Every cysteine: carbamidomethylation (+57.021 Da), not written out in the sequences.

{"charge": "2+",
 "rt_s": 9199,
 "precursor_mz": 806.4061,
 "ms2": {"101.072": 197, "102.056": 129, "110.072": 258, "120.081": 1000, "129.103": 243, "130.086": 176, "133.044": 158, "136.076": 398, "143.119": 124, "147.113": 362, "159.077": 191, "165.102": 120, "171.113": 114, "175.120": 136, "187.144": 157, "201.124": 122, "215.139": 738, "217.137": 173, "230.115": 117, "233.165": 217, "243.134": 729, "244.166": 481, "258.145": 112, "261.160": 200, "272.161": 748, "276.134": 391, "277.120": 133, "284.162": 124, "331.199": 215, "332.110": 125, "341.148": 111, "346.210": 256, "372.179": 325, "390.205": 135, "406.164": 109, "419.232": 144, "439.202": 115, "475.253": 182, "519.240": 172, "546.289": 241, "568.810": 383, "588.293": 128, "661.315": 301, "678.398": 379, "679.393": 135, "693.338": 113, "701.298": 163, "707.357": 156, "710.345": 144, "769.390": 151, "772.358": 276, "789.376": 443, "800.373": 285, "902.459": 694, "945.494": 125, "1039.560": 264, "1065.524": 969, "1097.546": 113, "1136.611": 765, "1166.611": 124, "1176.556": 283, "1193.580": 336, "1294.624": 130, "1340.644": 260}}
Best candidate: TGLFQYIQDAEAQK (prob. 0.99)
Mods: none | Elemental formula: C72H110N18O24 | Precursor mass error: +2.2 ppm | Share of listed intensity explained: 56% | Source protein: Vacuolar protein sorting 13 homolog B (VPS13B, A0A8V0YH92) | Location: 2311-2324 | Protein's organism: Gallus gallus | Order taken from the database: T1-G2, A12-Q13
Peak annotations:
mz,ion
101.072,immonium Q
102.056,immonium E
120.081,immonium F
129.103,y_1-H2O+
130.086,y_1-NH3+
136.076,immonium Y
143.119,internal GL-CO
147.113,y_1+
159.077,b_2+
171.113,internal GL
233.165,internal LF-CO
244.166,a_3+
258.145,y_2-NH3+
261.160,internal LF
272.161,b_3+
276.134,internal FQ
346.210,y_3+
419.232,b_4+
475.253,y_4+
546.289,y_5+
588.293,y_10-H2O++
661.315,y_6+
710.345,b_6+
772.358,y_7-NH3+
789.376,y_7+
902.459,y_8+
1065.524,y_9+
1176.556,y_10-NH3+
1193.580,y_10+
1340.644,y_11+

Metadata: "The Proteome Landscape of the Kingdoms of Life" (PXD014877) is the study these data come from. The sample: organism: Gallus gallus; fraction: high-pH fraction 7. The peptides come from proteins digested with trypsin. Which instrument and fragmentation? Q Exactive and HCD.